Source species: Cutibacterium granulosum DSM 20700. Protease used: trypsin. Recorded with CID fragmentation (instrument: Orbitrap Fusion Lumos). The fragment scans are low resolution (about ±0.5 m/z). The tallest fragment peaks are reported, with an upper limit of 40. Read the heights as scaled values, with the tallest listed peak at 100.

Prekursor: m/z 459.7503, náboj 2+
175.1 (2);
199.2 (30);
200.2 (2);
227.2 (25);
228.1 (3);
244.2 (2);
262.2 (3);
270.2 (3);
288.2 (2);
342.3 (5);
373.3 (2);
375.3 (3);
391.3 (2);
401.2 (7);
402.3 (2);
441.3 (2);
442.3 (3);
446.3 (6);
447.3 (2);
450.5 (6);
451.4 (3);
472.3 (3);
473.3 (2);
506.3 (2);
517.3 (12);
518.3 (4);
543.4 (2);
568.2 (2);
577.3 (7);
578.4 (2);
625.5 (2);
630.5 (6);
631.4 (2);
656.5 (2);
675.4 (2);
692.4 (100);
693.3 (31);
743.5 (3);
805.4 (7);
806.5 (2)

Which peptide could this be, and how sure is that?
LLDGEFPK - confident, 99%

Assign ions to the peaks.
- 199.2: a2
- 227.2: b2
- 244.2: y2
- 342.3: b3
- 373.3: y3-H2O
- 391.3: y3
- 577.3: y5
- 578.4: y5 13C
- 692.4: y6
- 693.3: y6 13C
- 805.4: y7
- 806.5: y7 13C

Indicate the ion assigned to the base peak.
The identity of the m/z 692.4 peak is y6: the last 6 residues (DGEFPK), charge 1+.

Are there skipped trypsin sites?
Missed sites: 0.

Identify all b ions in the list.
b2 and b3.